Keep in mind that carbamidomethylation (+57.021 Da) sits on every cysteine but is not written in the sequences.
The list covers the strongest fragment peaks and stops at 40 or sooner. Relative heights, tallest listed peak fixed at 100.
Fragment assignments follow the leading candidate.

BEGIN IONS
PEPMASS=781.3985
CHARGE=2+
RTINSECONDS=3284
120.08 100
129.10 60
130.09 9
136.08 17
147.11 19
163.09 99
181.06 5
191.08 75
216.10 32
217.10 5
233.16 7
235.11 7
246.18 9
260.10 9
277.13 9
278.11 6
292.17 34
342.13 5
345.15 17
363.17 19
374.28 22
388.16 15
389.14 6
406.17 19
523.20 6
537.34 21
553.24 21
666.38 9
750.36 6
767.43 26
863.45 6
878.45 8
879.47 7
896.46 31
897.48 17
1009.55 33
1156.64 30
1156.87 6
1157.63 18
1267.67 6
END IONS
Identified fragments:
mz,ion
147.11,y1
246.18,y2
374.28,y3
537.34,y4
666.38,y5
767.43,y6
896.46,y7
1009.55,y8
1156.64,y9
191.08,b1
278.11,b2
406.17,b3
553.24,b4
129.10,y1-H2O
130.09,y1-NH3
878.45,y7-H2O
1267.67,y10-NH3
260.10,b2-H2O
388.16,b3-H2O
389.14,b3-NH3
163.09,a1
216.10,SQ internal
292.17,YK internal
345.15,SQF-H2O internal
363.17,SQF internal
523.20,ETEY internal
120.08,imm F
136.08,imm Y
Top candidate: (carb)-FSQFLETEYKVK
Confidence: 99%
Close rivals: n/a
Precursor mass error: +0.0 ppm
Matched intensity: 89%
Backbone bonds with an ion: 11 of 11
Species: Homo sapiens
Precursor neutral mass: 1560.782 Da

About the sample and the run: Sample species: Homo sapiens. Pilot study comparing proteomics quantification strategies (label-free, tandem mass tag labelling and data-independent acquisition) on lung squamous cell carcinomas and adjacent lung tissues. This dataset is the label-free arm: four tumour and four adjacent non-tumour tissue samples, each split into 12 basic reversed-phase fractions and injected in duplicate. Conditions of this sample: material: lung tissue; clinical group: lung squamous cell carcinoma tumor; method: label-free LC-MS/MS, Q Exactive, basic reversed-phase fractionation; fraction: bRPLC fraction 03. The digest was prepared with trypsin. Peptide fragmentation: HCD.